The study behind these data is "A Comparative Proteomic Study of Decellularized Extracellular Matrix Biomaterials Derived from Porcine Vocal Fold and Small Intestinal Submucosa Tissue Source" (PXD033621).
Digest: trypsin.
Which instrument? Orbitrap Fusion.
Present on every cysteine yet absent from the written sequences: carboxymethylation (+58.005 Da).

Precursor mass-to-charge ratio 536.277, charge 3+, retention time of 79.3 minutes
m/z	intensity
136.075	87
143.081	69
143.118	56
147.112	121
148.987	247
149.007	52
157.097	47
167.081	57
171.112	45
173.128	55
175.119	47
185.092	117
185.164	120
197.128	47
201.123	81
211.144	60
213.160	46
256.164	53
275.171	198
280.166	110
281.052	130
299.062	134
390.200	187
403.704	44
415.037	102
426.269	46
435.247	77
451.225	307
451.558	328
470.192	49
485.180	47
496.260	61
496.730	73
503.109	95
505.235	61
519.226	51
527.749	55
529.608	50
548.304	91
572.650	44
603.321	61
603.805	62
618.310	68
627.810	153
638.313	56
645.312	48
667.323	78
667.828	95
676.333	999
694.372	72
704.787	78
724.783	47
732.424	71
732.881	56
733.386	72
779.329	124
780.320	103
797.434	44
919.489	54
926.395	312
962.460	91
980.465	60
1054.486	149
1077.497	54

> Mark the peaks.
{"143.081": "b2", "147.112": "y1", "157.097": "PS-CO internal", "167.081": "PS-H2O internal", "185.092": "PS internal", "201.123": "y2-NH3", "211.144": "IP internal", "256.164": "b3", "275.171": "y3", "390.200": "y4", "426.269": "PSIK internal", "451.225": "y12+++", "451.558": "y12+++ 13C", "505.235": "y5", "519.226": "y9-NH3++", "527.749": "y9++", "618.310": "y6", "627.810": "y11++", "667.323": "y12-H2O++", "667.828": "y12-NH3++", "676.333": "y12++", "732.881": "y13++", "733.386": "y13++ 13C", "779.329": "y7", "926.395": "y8", "1054.486": "y9"}

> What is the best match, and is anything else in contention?
AAIPSIKFCLDN[Deamidated]GAK
Reliability: 99%